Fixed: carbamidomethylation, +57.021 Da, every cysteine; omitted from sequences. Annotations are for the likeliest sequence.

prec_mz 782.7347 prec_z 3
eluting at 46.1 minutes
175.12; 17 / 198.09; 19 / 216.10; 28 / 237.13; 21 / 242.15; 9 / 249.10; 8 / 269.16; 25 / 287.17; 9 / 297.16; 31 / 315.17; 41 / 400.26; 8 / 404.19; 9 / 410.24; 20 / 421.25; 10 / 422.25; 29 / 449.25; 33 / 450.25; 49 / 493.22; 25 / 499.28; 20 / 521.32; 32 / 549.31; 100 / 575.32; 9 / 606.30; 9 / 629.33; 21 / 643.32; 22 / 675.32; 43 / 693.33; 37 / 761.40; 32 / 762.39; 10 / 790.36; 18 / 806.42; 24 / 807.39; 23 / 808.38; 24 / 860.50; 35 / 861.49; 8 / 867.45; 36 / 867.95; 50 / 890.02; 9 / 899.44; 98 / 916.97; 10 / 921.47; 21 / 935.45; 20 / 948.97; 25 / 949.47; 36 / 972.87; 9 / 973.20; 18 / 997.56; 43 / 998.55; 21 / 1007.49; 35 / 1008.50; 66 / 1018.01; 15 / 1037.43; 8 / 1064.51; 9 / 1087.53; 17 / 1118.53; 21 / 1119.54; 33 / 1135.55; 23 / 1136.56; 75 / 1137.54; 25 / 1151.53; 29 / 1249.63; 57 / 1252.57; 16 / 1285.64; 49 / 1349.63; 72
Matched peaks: {"175.12": "y1 +R", "493.22": "y4 +GNM[Oxidation]", "606.30": "y5 +I", "693.33": "y6 +S", "806.42": "y7 +L", "935.45": "y8 +E", "1064.51": "y9 +E", "1151.53": "y10 +S", "1252.57": "y11 +T", "1349.63": "y12 +P", "675.32": "y12^2", "899.44": "y16^2", "948.97": "y17^2 +V", "450.25": "b4", "549.31": "b5 +V", "860.50": "b8 +PTL", "997.56": "b9 +H", "499.28": "b9^2", "1087.53": "y10-CH4SO", "1285.64": "y12-CH4SO", "643.32": "y12-CH4SO^2", "867.45": "y16-CH4SO^2", "916.97": "y17-CH4SO^2", "1008.50": "y18-H2O^2", "629.33": "b6-NH3", "762.39": "b14-NH3^2", "422.25": "a4", "521.32": "a5", "761.40": "precursor-CH4SO^3", "237.13": "int(HV)", "449.25": "int(PTLH)", "867.95": "y16-CH4SO^2 13C", "949.47": "y17^2 13C"}
Proposed peptides:
#1 LAQHVPTLHPTSEELSIGNM[Oxidation]R: 99%
Modifications: oxidation on M20
Formula: C100H164N30O33S
Theoretical neutral mass: 2345.1798 Da
Mass error: +1.1 ppm
Intensity explained: 63%
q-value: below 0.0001
Organism: Nasonia vitripennis
Neutral mass: 2345.182 Da

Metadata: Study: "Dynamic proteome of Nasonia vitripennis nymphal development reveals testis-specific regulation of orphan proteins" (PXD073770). The sample derives from Nasonia vitripennis. The protease used was trypsin. The instrument in this experiment was Q Exactive HF.